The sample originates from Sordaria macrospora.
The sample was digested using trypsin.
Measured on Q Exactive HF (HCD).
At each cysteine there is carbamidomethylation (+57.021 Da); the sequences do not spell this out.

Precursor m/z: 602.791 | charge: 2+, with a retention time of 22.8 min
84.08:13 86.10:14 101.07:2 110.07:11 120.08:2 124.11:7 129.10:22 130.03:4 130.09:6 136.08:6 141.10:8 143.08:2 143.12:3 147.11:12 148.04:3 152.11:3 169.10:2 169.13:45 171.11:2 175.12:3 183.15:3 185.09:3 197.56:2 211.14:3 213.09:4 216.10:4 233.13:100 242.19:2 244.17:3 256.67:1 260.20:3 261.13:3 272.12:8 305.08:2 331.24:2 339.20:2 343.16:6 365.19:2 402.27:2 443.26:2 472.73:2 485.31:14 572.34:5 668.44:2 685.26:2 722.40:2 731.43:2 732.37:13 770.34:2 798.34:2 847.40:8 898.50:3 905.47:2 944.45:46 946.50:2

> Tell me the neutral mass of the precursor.
That works out to 1203.567 Da: (m/z − 1.00728) × 2.

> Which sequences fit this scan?
* M(+15.99)IPDCSPAGLK (prob. 99%)

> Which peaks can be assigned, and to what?
mz,ion
233.13,a2
944.45,y9
129.10,y1-18
86.10,immonium L/I
485.31,y5
84.08,immonium K-17
732.37,y7
147.11,y1
141.10,int PA-28
847.40,y8
130.09,y1-17
572.34,y6
213.09,int PD
261.13,b2
260.20,y2
143.12,int GL-28
183.15,int IP-28
211.14,int IP
185.09,int SP
339.20,int PAGL
171.11,int GL
472.73,y9^2
242.19,y2-18
169.10,int PA

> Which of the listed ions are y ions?
y1, y2, y5, y6, y7, y8 and y9.